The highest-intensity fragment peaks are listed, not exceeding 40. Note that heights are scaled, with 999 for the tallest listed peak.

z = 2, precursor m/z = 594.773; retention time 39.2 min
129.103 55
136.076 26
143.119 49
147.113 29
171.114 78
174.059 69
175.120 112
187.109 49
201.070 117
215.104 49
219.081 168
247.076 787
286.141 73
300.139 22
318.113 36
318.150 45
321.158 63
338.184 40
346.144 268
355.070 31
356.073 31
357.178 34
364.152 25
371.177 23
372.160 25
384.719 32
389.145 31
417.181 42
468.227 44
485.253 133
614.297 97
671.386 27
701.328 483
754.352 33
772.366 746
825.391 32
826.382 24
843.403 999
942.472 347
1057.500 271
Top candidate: MDVAASEFYR
Chance of being right: 0.99
Chemical formula: C52H77N13O17S
Theoretical neutral mass: 1187.5281 Da
Bonds covered: 9 of 9
Labelled peaks:
129.103 55 ?
136.076 26 imm. Y
143.119 49 internal-VA-CO
147.113 29 ?
171.114 78 internal-VA
174.059 69 ?
175.120 112 y1
187.109 49 internal-DV-CO
201.070 117 ?
215.104 49 internal-DV
219.081 168 a2
247.076 787 b2
286.141 73 internal-DVA
300.139 22 ?
318.113 36 ?
318.150 45 a3
321.158 63 y2-NH3
338.184 40 y2
346.144 268 b3
355.070 31 ?
356.073 31 ?
357.178 34 internal-DVAA
364.152 25 internal-SEF
371.177 23 ?
372.160 25 ?
384.719 32 ?
389.145 31 ?
417.181 42 b4
468.227 44 y3-NH3
485.253 133 y3
614.297 97 y4
671.386 27 ?
701.328 483 y5
754.352 33 y6-H2O
772.366 746 y6
825.391 32 y7-H2O
826.382 24 y7-NH3
843.403 999 y7
942.472 347 y8
1057.500 271 y9

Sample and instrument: Species of origin: Homo sapiens. The fragmentation method was HCD.